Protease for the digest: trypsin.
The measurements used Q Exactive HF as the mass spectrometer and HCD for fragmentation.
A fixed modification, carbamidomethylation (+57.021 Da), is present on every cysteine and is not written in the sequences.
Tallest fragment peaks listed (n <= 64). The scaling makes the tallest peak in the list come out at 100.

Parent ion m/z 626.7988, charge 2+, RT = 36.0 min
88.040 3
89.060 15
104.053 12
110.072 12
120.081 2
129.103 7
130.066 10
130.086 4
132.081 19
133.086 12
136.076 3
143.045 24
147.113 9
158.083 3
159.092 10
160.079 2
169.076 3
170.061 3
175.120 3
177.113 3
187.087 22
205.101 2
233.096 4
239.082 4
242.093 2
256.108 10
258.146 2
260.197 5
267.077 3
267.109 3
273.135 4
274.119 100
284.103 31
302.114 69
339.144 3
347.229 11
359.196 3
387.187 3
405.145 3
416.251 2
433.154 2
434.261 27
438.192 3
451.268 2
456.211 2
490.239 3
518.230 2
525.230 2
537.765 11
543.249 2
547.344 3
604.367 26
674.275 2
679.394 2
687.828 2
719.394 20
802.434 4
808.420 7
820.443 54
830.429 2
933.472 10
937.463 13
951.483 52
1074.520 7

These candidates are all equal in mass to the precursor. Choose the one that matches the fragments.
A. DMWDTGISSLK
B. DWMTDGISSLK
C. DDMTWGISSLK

(B)

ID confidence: 0.99
Fragment ions: a1 (88.040), immonium M (104.053), y1-H2O (129.103), y1-NH3 (130.086), y1 (147.113), immonium W (159.092), internal-MT-CO (205.101), internal-MT (233.096), internal-GIS (258.146), y2 (260.197), a2 (274.119), b2-H2O (284.103), b2 (302.114), y3 (347.229), internal-TDGI (387.187), internal-MTDG (405.145), y4-H2O (416.251), b3 (433.154), y4 (434.261), y5 (547.344), y6 (604.367), y7 (719.394), y8-H2O (802.434), y8 (820.443), y9-H2O (933.472), y9 (951.483)